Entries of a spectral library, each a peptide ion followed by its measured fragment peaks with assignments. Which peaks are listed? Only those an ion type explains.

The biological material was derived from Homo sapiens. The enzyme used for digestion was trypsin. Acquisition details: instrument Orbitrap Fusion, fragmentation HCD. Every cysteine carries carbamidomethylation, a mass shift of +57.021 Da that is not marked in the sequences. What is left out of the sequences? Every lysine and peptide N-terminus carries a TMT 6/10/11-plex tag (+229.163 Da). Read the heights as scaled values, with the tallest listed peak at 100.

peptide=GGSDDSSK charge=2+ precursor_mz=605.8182
- 230.169 (100) = whole tag
- 259.196 (3) = a(1)+
- 287.191 (7) = b(1)+
- 316.219 (2) = a(2)+
- 344.213 (3) = b(2)+
- 376.275 (43) = y(1)+
- 403.249 (2) = a(3)+
- 431.244 (3) = b(3)+
- 463.304 (7) = y(2)+
- 546.271 (21) = b(4)+
- 550.338 (30) = y(3)+
- 596.814 (5) = p-H2O++
- 661.297 (40) = b(5)+
- 665.364 (15) = y(4)+
- 748.334 (5) = b(6)+
- 780.390 (3) = y(5)+
- 807.368 (4) = a(7)+
- 835.363 (5) = b(7)+
- 867.416 (2) = y(6)+
- 924.440 (5) = y(7)+
Conf.: 99%